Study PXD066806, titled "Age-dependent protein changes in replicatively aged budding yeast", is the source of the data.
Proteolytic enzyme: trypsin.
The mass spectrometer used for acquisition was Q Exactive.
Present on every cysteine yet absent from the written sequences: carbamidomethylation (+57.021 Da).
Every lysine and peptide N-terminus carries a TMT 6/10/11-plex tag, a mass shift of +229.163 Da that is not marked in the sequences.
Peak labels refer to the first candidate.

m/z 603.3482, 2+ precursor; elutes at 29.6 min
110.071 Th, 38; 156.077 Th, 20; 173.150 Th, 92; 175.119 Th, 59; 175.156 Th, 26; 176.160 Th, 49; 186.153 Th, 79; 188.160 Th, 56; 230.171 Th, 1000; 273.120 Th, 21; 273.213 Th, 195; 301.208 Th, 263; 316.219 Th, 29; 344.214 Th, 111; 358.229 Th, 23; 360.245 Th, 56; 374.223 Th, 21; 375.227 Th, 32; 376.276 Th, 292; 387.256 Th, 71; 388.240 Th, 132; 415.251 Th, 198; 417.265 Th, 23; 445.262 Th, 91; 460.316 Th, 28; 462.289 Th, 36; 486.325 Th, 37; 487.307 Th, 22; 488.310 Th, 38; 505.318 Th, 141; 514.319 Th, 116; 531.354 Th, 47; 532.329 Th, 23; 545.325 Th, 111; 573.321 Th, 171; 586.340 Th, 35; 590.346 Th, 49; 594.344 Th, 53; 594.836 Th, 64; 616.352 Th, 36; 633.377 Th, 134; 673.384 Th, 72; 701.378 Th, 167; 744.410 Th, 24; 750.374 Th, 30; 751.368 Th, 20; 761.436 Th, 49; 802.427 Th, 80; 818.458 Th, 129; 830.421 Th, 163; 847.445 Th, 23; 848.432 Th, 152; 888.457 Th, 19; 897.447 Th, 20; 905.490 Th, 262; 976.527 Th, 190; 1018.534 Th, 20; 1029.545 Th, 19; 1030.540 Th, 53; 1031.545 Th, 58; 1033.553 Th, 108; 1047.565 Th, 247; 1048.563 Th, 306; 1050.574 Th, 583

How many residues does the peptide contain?
Residues: 7.

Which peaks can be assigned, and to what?
y1 +K = 376.28 | y2 +E = 505.32 | y3 +Q = 633.38 | y4 +Q = 761.44 | y5 +G = 818.46 | y6 +S = 905.49 | b1 +A = 301.21 | b2 +S = 388.24 | b3 +G = 445.26 | b4 +Q = 573.32 | b5 +Q = 701.38 | b6 +E = 830.42 | y2-H2O = 487.31 | y3-NH3 = 616.35 | y4-NH3 = 744.41 | y6-NH3 = 888.46 | a1 = 273.21 | a2 = 360.25 | a3 = 417.27 | a4 = 545.33 | a5 = 673.38 | a6 = 802.43 | precursor-H2O 2+ = 594.34 | precursor-NH3 2+ = 594.84 | SGQ internal = 273.12 | cleaved tag = 230.17

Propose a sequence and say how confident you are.
ASGQQEK - 99%

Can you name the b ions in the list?
b1, b2, b3, b4, b5 and b6.

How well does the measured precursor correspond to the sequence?
The theoretical m/z is 603.3481, which gives an error of +0.1 ppm.